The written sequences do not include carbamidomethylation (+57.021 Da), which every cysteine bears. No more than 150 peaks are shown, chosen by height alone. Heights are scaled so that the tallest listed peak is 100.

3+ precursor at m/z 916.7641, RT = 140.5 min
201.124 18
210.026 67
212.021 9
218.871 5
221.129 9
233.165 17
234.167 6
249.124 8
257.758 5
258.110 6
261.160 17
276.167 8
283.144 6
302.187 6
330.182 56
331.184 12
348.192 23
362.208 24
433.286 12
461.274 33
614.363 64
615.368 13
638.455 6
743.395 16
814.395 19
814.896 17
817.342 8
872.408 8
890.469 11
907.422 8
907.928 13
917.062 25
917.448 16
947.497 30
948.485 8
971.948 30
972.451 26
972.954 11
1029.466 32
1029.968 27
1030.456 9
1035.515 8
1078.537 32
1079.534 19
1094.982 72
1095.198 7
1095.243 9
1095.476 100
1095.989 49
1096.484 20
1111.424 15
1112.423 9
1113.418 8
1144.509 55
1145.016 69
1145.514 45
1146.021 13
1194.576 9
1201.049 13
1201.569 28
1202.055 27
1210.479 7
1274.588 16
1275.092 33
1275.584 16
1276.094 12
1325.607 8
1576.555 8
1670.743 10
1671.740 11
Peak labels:
y(2) 276.17
y(5) 614.36
y(6) 743.40
y(7) 890.47
y(8) 947.50
y(9) 1078.54
y(13)²⁺ 814.40
y(15)²⁺ 907.42
y(16)²⁺ 971.95
y(17)²⁺ 1029.47
y(18)²⁺ 1094.98
y(19)²⁺ 1144.51
y(20)²⁺ 1201.05
y(21)²⁺ 1274.59
b(2) 201.12
b(3) 348.19
b(4) 461.27
b(14) 1670.74
b(3)-H2O 330.18
internal TF-CO 221.13
internal FL-CO 233.17
internal TF 249.12
internal FL 261.16
internal TFL 362.21
internal FL-CO iso1 234.17
b(3)-H2O iso1 331.18
y(5) iso1 615.37
y(13)²⁺ iso1 814.90
y(15)²⁺ iso1 907.93
y(16)²⁺ iso1 972.45
y(16)²⁺ iso2 972.95
y(17)²⁺ iso1 1029.97
y(9) iso1 1079.53
y(18)²⁺ iso1 1095.48
y(19)²⁺ iso1 1145.02
y(19)²⁺ iso2 1145.51
y(19)²⁺ iso3 1146.02
y(21)²⁺ iso1 1275.09
y(21)²⁺ iso2 1275.58
y(21)²⁺ iso3 1276.09
b(14) iso1 1671.74
Match: VTFLVMDEADRMFDMGFEPQITR (confidence 0.99)
Chemical formula: C121H186N30O37S3
Error: -1.9 ppm
Matched intensity: 72%
Residues the ladder does not order: V1-T2, A9-D10, R11-D14, P19-I21, T22-R23

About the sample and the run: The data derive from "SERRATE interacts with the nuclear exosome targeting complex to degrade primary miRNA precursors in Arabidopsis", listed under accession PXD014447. The biological material was derived from Arabidopsis thaliana. Protein digestion was performed with trypsin. Instrument: Q Exactive.